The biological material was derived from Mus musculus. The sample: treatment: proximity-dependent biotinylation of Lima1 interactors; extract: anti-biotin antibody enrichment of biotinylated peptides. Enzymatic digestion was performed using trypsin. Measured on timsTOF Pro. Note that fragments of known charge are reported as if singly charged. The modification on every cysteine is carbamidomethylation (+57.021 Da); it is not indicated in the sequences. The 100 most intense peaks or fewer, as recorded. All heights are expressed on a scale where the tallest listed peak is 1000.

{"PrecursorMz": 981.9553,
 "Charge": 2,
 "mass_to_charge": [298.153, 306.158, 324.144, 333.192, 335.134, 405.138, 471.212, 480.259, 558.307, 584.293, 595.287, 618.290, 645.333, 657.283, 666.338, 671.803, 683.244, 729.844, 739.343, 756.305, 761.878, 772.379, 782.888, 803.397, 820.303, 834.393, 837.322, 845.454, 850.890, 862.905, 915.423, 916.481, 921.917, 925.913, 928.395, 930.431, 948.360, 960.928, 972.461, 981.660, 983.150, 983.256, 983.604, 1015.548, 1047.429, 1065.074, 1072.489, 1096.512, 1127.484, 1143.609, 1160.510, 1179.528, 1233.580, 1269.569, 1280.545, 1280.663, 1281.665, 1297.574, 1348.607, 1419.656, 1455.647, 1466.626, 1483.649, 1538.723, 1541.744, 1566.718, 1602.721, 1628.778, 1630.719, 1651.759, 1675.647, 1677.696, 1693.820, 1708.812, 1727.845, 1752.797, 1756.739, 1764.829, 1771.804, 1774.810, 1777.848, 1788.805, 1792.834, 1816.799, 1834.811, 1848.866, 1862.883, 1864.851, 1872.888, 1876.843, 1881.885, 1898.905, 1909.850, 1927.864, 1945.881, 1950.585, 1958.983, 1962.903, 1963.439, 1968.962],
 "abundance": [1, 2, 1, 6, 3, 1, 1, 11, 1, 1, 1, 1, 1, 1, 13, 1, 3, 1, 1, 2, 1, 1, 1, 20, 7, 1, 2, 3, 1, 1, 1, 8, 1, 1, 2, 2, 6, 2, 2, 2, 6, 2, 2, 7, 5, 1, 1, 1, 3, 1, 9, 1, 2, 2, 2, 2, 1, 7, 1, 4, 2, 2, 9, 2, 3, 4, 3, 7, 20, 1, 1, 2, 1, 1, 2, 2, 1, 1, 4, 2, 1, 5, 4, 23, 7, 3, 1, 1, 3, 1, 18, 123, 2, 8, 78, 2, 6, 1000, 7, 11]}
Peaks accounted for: 333.192 = y2, 480.259 = y3, 666.338 = y4, 803.397 = y5, 916.481 = y6, 1015.548 = y7, 1143.609 = y8, 1280.663 = y9, 1541.744 = y11, 1628.778 = y12, 1848.866 = y14, 335.134 = b3, 683.244 = b6, 820.303 = b7, 948.360 = b8, 1047.429 = b9, 1160.510 = b10, 1297.574 = b11, 1483.649 = b12, 1630.719 = b13, 1816.799 = b14, 1727.845 = y13-CH4SO, 1774.810 = y13-NH3, 405.138 = b4-NH3, 756.305 = b7-CH4SO, 1096.512 = b10-CH4SO, 1233.580 = b11-CH4SO, 1280.545 = b11-NH3, 1419.656 = b12-CH4SO, 1466.626 = b12-NH3, 1566.718 = b13-CH4SO, 1752.797 = b14-CH4SO, 1269.569 = a11, 1455.647 = a12, 1602.721 = a13, 1788.805 = a14, 1962.903 = precursor, 1281.665 = y9 13C
Candidate sequences:
1. NGYSM(+15.99)NHQVIHWFWK [fairly confident]
Elemental formula: C92H123N25O22S; Precursor mass error: -1.8 ppm; Bonds covered: 12 of 14; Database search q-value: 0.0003; Taxon: Mus musculus; Order not fixed by the main ion series: G2-Y3, M5-N6